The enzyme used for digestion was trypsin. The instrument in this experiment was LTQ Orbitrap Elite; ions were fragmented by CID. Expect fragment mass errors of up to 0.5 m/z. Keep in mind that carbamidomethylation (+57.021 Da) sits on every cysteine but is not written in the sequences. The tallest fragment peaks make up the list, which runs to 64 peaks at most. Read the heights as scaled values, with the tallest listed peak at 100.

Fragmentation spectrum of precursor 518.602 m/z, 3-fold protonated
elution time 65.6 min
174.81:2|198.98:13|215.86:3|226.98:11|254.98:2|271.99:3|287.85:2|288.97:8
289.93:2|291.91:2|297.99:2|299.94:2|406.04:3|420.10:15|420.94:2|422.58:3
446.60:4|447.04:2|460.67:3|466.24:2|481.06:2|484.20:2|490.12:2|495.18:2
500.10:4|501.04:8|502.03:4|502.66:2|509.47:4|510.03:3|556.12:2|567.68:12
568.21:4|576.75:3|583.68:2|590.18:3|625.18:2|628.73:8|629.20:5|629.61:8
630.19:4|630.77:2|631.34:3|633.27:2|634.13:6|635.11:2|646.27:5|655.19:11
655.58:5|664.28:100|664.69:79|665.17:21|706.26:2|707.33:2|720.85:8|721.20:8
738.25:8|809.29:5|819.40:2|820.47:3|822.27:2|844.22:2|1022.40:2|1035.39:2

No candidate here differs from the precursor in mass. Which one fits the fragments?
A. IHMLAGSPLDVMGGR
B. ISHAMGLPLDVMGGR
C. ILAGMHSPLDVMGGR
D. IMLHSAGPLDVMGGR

C - ILAGMHSPLDVMGGR. Matched b and y ions stand at 13 for A, 11 for B, 16 for C and 14 for D.

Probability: 0.99
Ion assignments: [(198.98, "a2"), (226.98, "b2"), (271.99, "y3-17"), (288.97, "y3"), (420.10, "y4"), (420.94, "y4 isotope"), (422.58, "y8^2+"), (460.67, "b9^2+"), (567.68, "b11^2+"), (628.73, "y12^2+"), (633.27, "b12^2+"), (634.13, "y6"), (635.11, "y6 isotope"), (655.19, "y13-18^2+"), (664.28, "y13^2+"), (720.85, "y14^2+"), (1035.39, "b10")]